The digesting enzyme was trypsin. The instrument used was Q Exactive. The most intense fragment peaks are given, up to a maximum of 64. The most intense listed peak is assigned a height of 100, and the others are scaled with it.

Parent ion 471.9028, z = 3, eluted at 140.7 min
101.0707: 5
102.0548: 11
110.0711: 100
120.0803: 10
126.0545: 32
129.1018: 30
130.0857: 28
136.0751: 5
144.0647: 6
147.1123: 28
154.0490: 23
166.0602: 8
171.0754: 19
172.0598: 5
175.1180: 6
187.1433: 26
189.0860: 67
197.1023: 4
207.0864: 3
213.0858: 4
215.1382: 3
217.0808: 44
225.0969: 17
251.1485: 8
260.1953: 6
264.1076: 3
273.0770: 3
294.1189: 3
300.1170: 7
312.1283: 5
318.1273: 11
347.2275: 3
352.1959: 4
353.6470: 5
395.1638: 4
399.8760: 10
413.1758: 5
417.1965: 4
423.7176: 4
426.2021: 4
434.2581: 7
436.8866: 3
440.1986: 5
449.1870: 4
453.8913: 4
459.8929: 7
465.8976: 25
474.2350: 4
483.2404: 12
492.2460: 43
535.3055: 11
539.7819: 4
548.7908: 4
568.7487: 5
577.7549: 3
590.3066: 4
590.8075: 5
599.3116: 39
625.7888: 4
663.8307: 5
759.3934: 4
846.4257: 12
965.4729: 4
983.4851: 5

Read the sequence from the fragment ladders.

The 3+ precursor at m/z 471.9028 corresponds to a neutral mass of 1412.687 Da.

y series, C-terminal end first, starting from the mass of water plus a proton (19.018):
y1 147.1123: +128.0945 = K
y2 260.1953: +113.0830 = L/I
y3 347.2275: +87.0322 = S
y4 434.2581: +87.0306 = S
y5 535.3055: +101.0474 = T
y7 759.3934: +224.0879 = a gap that fits H + S (order open)
y8 846.4257: +87.0323 = S
y9 983.4851: +137.0594 = H
Last y ion to MH+: 430.21 = an unresolved gap

With a proton (1.007) as the starting point, the b ladder from the N-terminus reads:
b2 217.0808: +216.0735 = a gap that fits D + T, or E + S (order open)
b3 318.1273: +101.0465 = T

Between the cleavages of b 318.1273 and y 983.4851, by the precursor mass: 113.09 = L/I

Putting the steps together: {216.0735}TLHS{224.0879}TSSLK. This is not a full sequence. Mass does not tell L from I, so L stands for either.

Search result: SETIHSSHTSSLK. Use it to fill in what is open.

Gap 216.0735 -> SE (216.075)
Gap 224.0879 -> SH (224.091)
The peptide's calculated mass is 1412.690 Da.

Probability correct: 99%
Peak annotations:
110.0711 imm(H)
189.0860 a2
217.0808 b2
492.2460 y9++
599.3116 y11++
129.1018 y1-H2O
147.1123 y1
130.0857 y1-NH3
187.1433 internal-TI-CO
465.8976 parent-H2O+++
225.0969 internal-HS
483.2404 y9-H2O++
846.4257 y8
102.0548 imm(E)
318.1273 b3
535.3055 y5
399.8760 y11+++
251.1485 internal-IH
300.1170 b3-H2O
434.2581 y4
260.1953 y2
312.1283 internal-HSS
590.8075 y11-H2O++ iso1
983.4851 y9
413.1758 internal-SSHT
568.7487 b11-H2O++
663.8307 y12++
440.1986 b8++
548.7908 y10++
352.1959 internal-TIH
759.3934 y7
590.3066 y11-H2O++
965.4729 y9-H2O
423.7176 y8++
539.7819 y10-H2O++
197.1023 internal-HS-CO
449.1870 internal-HSSH
294.1189 internal-HSS-H2O
207.0864 internal-HS-H2O
347.2275 y3
215.1382 internal-TI
577.7549 b11++